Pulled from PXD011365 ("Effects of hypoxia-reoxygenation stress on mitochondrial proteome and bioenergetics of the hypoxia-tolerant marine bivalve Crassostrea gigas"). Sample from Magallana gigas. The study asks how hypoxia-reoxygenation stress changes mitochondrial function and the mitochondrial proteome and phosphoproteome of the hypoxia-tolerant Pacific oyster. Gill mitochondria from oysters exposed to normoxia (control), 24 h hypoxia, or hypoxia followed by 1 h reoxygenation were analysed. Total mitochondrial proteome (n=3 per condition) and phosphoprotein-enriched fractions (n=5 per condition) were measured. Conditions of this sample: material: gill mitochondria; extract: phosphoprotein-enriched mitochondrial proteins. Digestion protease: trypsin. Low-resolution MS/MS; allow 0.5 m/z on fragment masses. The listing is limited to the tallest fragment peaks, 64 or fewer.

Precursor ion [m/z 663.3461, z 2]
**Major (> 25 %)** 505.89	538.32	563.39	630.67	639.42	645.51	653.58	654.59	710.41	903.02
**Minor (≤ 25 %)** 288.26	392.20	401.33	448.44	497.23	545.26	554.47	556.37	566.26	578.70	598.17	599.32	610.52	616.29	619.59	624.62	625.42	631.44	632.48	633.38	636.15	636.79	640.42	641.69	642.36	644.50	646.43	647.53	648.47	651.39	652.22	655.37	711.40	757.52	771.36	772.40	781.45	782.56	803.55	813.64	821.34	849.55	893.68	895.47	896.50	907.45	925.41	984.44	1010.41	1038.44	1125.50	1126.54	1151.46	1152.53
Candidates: {"SIDDNAATHLIR": "99%"}
Precursor error: +3.1 ppm | Bonds covered: 10 of 11 | Order taken from the database: S1-I2
Peak identities: 288.26 is y2 | 401.33 is y3 | 448.44 is y8++ | 505.89 is y9++ | 538.32 is y4 | 545.26 is b5 | 563.39 is y10++ | 598.17 is b6-H2O | 616.29 is b6 | 639.42 is y5 | 640.42 is y5 13C | 654.59 is precursor-H2O++ | 710.41 is y6 | 711.40 is y6 13C | 771.36 is b8-NH3 | 781.45 is y7 | 782.56 is y7 13C | 895.47 is y8 | 896.50 is y8 13C | 907.45 is b9-H2O | 925.41 is b9 | 1010.41 is y9 or a10 | 1038.44 is b10 | 1125.50 is y10 | 1126.54 is y10 13C | 1151.46 is b11 | 1152.53 is b11 13C